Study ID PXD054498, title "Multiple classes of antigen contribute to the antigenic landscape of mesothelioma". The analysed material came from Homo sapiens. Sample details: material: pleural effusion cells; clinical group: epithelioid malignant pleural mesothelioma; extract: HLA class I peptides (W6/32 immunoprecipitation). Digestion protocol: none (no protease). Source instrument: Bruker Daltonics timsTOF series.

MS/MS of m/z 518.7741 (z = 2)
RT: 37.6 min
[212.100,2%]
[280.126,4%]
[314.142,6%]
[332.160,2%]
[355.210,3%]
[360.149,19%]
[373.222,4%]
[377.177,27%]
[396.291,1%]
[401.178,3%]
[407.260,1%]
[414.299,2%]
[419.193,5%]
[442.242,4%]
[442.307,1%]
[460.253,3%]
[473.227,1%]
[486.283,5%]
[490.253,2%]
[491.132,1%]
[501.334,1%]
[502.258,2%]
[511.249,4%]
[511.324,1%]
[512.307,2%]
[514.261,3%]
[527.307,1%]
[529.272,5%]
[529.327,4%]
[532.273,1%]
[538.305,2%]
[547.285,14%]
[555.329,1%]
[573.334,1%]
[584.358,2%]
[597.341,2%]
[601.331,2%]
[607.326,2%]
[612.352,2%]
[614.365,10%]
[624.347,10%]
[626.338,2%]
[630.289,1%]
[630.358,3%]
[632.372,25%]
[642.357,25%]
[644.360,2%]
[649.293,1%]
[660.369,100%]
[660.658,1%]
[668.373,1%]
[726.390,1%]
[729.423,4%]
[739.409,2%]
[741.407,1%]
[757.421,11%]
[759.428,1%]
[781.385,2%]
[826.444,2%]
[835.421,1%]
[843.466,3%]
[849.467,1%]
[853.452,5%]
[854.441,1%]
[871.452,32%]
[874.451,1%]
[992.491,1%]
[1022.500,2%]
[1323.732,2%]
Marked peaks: 280.126 [y(2)]; 377.177 [y(3)]; 490.253 [y(4)]; 373.222 [b(3)]; 460.253 [b(4)]; 547.285 [b(5)]; 660.369 [b(6)]; 757.421 [b(7)]; 871.452 [b(8)]; 360.149 [y(3)-NH3]; 473.227 [y(4)-NH3]; 355.210 [b(3)-H2O]; 442.242 [b(4)-H2O]; 529.272 [b(5)-H2O]; 642.357 [b(6)-H2O]; 739.409 [b(7)-H2O]; 853.452 [b(8)-H2O]; 854.441 [b(8)-NH3]; 632.372 [a(6)]; 729.423 [a(7)]; 843.466 [a(8)]; 212.100 [int(PN)]; 332.160 [int(LMS)]; 419.193 [int(LMSS)]
What it could be:
#1 KLMSSLPNF (99%)
Mods: none
Error: -8.3 ppm
Intensity explained: 75%
Cleavages seen: 6 of 8
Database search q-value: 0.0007
Protein: KH domain-containing RNA-binding protein QKI (QKI, Q96PU8)
Location: 26-34